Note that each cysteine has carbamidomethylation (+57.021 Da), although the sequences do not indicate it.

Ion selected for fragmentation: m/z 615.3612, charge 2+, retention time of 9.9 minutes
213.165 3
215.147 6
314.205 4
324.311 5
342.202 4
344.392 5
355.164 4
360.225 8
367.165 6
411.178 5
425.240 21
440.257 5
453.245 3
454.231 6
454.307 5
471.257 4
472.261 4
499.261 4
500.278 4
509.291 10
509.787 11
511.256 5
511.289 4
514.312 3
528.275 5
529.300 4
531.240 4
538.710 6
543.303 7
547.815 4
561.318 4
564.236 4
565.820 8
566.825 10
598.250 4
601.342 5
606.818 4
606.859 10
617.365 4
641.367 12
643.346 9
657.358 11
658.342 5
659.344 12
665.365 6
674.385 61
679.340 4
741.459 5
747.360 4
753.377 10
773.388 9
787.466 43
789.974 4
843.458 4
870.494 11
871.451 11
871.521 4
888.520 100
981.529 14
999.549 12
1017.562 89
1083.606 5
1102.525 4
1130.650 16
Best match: VIETIGKENVK (confident, 99%)
Molecular formula: C54H96N14O18
Theoretical neutral mass: 1228.7027 Da
Share of listed intensity explained: 61%
Backbone bonds with an ion: 9 of 10
Precursor neutral mass: 1228.708 Da
Stretches of unproven order: N9-V10
Assignments:
213.165 3 unassigned
215.147 6 unassigned
314.205 4 a3
324.311 5 unassigned
342.202 4 b3
344.392 5 unassigned
355.164 4 unassigned
360.225 8 y3
367.165 6 unassigned
411.178 5 unassigned
425.240 21 b4-H2O
440.257 5 unassigned
453.245 3 unassigned
454.231 6 unassigned
454.307 5 unassigned
471.257 4 y4-H2O
472.261 4 unassigned
499.261 4 unassigned
500.278 4 y9-H2O^2
509.291 10 y9^2
509.787 11 unassigned
511.256 5 unassigned
511.289 4 unassigned
514.312 3 unassigned
528.275 5 unassigned
529.300 4 unassigned
531.240 4 unassigned
538.710 6 unassigned
543.303 7 unassigned
547.815 4 unassigned
561.318 4 unassigned
564.236 4 unassigned
565.820 8 y10^2
566.825 10 unassigned
598.250 4 unassigned
601.342 5 unassigned
606.818 4 unassigned
606.859 10 unassigned
617.365 4 y5
641.367 12 unassigned
643.346 9 unassigned
657.358 11 y6-NH3
658.342 5 unassigned
659.344 12 unassigned
665.365 6 unassigned
674.385 61 y6
679.340 4 unassigned
741.459 5 b7
747.360 4 unassigned
753.377 10 unassigned
773.388 9 unassigned
787.466 43 y7
789.974 4 unassigned
843.458 4 unassigned
870.494 11 b8
871.451 11 unassigned
871.521 4 unassigned
888.520 100 y8
981.529 14 unassigned
999.549 12 y9-H2O
1017.562 89 y9
1083.606 5 b10
1102.525 4 unassigned
1130.650 16 y10

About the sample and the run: The digestion used trypsin. The peptides were measured on timsTOF Pro.